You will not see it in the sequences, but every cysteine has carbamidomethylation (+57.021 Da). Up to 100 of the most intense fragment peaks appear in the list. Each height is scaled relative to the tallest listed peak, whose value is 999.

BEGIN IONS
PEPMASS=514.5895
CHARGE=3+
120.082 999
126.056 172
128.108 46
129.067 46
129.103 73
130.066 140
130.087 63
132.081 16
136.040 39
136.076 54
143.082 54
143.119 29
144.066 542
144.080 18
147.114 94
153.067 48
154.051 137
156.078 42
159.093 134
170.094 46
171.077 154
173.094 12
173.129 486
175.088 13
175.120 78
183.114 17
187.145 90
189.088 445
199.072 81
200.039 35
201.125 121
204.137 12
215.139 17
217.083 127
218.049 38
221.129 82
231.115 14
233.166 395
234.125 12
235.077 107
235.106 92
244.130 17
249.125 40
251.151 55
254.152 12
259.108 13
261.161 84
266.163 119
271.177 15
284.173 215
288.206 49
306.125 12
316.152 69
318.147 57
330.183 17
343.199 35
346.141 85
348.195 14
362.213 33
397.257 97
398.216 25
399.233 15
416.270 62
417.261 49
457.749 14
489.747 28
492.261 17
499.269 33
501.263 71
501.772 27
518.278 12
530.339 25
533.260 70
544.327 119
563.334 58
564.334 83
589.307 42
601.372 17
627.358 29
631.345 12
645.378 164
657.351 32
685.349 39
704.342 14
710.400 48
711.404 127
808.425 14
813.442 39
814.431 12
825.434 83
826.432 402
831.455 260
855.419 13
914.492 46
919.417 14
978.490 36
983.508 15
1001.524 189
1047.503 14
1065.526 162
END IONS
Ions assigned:
147.114,y1 +K
284.173,y2 +H
397.257,y3 +L
544.327,y4 +F
645.378,y5 +T
831.455,y6 +W
978.490,y7 +M[+15.9949]
489.747,y7^2
1065.526,y8 +S
533.260,y8^2
217.083,b2 +DT
129.103,y1-H2O
130.087,y1-NH3
266.163,y2-H2O
627.358,y5-H2O
813.442,y6-H2O
814.431,y6-NH3
914.492,y7-CH4SO
457.749,y7-CH4SO^2
1001.524,y8-CH4SO
1047.503,y8-H2O
501.263,y8-CH4SO^2
199.072,b2-H2O
346.141,b3-H2O
189.088,a2
330.183,int. FIS-H2O
348.195,int. FIS
499.269,int. TFLH
120.082,F immonium
159.093,W immonium
Leading candidate: DTFISM[+15.9949]WTFLHK (confidence 0.99)
PTMs: oxidation on M6
Elemental formula: C73H104N16O19S
Bond coverage: 9 of 11
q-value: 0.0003
Observed mass: 1540.747 Da
Order not fixed by the main ion series: D1-T2, F3-I4

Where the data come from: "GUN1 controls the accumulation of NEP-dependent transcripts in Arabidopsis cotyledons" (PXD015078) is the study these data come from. This sample is of Arabidopsis thaliana origin. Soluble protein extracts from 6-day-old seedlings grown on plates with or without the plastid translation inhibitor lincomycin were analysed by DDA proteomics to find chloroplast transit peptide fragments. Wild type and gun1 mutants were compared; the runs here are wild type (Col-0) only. Sample details: strain: Col-0; genotype: wild type; material: seedlings (cotyledons); treatment: none (no lincomycin); time: 6 days after sowing; extract: soluble protein fraction. Proteins were digested with trypsin. Tandem mass spectra were obtained on Q Exactive.